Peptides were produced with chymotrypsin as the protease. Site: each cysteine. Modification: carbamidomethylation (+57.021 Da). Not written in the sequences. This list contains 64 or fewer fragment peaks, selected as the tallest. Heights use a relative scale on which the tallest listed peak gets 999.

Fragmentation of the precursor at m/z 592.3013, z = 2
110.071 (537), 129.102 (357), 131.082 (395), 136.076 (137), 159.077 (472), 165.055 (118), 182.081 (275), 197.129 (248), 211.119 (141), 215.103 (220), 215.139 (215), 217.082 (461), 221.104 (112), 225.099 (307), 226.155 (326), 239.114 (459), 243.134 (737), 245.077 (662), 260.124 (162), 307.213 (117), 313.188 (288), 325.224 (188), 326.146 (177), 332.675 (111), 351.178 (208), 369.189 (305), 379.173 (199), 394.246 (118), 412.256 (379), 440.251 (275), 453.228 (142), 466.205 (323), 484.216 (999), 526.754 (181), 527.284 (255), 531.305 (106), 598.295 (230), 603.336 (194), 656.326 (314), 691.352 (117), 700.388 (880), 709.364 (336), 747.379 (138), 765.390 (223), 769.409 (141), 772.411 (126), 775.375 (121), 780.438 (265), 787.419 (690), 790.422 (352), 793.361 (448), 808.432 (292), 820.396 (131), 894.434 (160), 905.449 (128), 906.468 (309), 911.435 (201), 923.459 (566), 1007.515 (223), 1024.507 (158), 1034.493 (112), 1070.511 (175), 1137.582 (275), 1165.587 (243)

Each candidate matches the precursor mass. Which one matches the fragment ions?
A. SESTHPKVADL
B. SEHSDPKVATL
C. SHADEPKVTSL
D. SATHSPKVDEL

Answer: D
Compare the matched b and y ions: 2 for A, 2 for B, 2 for C and 10 for D.

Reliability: near certain
Fragment assignments: 110.071 = immonium H, 131.082 = a2, 159.077 = b2, 211.119 = internal TH-CO, 215.103 = internal VD, 217.082 = internal DE-CO, 221.104 = internal TH-H2O, 225.099 = internal HS, 226.155 = internal PK, 239.114 = internal TH, 243.134 = y2-H2O, 245.077 = internal DE, 260.124 = b3, 313.188 = internal SPK, 325.224 = internal PKV, 326.146 = internal THS, 379.173 = b4-H2O, 412.256 = internal SPKV, 440.251 = internal PKVD, 453.228 = b9-H2O^2, 466.205 = b5-H2O, 484.216 = b5, 526.754 = b10^2, 603.336 = y5, 691.352 = b7-H2O, 700.388 = y6, 709.364 = b7, 769.409 = y7-H2O, 780.438 = a8, 787.419 = y7, 790.422 = b8-H2O, 808.432 = b8, 905.449 = b9-H2O, 906.468 = y8-H2O, 923.459 = b9, 1007.515 = y9-H2O, 1034.493 = b10-H2O